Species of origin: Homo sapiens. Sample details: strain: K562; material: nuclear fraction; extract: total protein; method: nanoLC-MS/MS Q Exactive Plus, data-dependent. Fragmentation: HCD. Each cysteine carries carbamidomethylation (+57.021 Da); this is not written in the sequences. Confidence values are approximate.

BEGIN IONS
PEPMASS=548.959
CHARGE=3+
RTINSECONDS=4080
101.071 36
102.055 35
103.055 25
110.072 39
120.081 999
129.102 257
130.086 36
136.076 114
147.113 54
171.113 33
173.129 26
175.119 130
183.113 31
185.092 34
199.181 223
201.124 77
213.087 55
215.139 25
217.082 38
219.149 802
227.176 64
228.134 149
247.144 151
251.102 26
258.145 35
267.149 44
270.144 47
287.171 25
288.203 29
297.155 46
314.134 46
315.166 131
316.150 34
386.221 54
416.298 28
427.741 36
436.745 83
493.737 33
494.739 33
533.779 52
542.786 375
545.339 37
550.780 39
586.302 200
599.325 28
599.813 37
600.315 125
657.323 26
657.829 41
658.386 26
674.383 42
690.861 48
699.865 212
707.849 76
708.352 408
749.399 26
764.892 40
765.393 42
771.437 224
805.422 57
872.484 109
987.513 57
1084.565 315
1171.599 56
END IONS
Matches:
* FVGGLSPDTPEEKIR, probability 0.99
Elemental formula: C73H117N19O24
Matched intensity: 69%
Backbone bonds with an ion: 12 of 14
Protein: Heterogeneous nuclear ribonucleoprotein D0 (HNRNPD, Q14103)
Species: Homo sapiens
Observed mass: 1643.855 Da
Residues the ladder does not order: G3-L5
Identified fragments:
mz,ion
102.055,Imm-E
120.081,Imm-F
171.113,int(GL)
173.129,int(LS-CO)
175.119,y1
183.113,int(LS-H2O)
185.092,int(SP)
201.124,int(LS)
213.087,int(PD)
217.082,int(DT)
219.149,a2
228.134,int(GGL)
247.144,b2
258.145,int(EK)
288.203,y2
314.134,int(PDT)
315.166,int(GGLS)
386.221,y6++
416.298,y3
427.741,y7-H2O++
436.745,y7++
533.779,y9-H2O++
542.786,y9++
545.339,y4
586.302,y10++
674.383,y5
690.861,y13-H2O++
699.865,y13++
749.399,y14++
771.437,y6
872.484,y7
987.513,y8
1084.565,y9
1171.599,y10